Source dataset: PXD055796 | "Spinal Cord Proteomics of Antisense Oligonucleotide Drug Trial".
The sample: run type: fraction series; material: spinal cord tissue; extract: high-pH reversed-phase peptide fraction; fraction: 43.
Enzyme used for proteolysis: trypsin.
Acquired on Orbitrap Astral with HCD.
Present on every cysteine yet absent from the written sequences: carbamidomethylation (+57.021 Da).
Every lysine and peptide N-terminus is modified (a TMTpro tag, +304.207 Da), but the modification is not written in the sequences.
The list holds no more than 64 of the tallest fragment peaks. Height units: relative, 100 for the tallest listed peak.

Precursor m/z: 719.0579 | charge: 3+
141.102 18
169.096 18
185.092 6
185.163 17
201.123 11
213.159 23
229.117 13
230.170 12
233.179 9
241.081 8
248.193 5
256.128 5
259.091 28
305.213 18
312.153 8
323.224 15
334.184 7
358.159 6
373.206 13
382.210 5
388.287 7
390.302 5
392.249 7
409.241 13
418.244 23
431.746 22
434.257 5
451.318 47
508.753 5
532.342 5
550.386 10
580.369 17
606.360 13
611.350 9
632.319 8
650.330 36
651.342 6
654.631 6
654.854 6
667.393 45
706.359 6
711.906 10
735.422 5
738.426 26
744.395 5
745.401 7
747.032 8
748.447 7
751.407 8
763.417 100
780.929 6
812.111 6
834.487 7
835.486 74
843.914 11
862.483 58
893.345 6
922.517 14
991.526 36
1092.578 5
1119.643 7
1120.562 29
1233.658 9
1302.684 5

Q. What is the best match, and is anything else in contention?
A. EESLVEELSPASEK
Est. probability: 99%

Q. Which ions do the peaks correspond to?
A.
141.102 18 int PA-CO
169.096 18 int PA
185.092 6 int SP
185.163 17 int LV-CO
201.123 11 int SL
213.159 23 int LV
229.117 13 int VE
230.170 12 ?
233.179 9 ?
241.081 8 int EE-H2O
248.193 5 ?
256.128 5 int SPA
259.091 28 int EE
305.213 18 tag ion
312.153 8 ?
323.224 15 ?
334.184 7 ?
358.159 6 int VEE
373.206 13 ?
382.210 5 ?
388.287 7 ?
390.302 5 ?
392.249 7 ?
409.241 13 y5-H2O++
418.244 23 y5++
431.746 22 ?
434.257 5 b1
451.318 47 y1
508.753 5 ?
532.342 5 ?
550.386 10 ?
580.369 17 y2
606.360 13 ?
611.350 9 ?
632.319 8 b3-H2O
650.330 36 b3
651.342 6 ?
654.631 6 ?
654.854 6 ?
667.393 45 y3
706.359 6 ?
711.906 10 ?
735.422 5 a4
738.426 26 y4
744.395 5 ?
745.401 7 b4-H2O
747.032 8 ?
748.447 7 ?
751.407 8 ?
763.417 100 b4
780.929 6 ?
812.111 6 ?
834.487 7 a5
835.486 74 y5
843.914 11 ?
862.483 58 b5
893.345 6 ?
922.517 14 y6
991.526 36 b6
1092.578 5 a7
1119.643 7 ?
1120.562 29 b7
1233.658 9 b8
1302.684 5 b9-H2O

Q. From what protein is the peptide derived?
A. Bcl-2-like protein 13 (BCL2L13, Q9BXK5), residues 418 to 431.

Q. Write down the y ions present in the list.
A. y1, y2, y3, y4, y5 and y6.

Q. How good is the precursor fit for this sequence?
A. Calculation gives m/z 719.0590, hence an error of -1.6 ppm.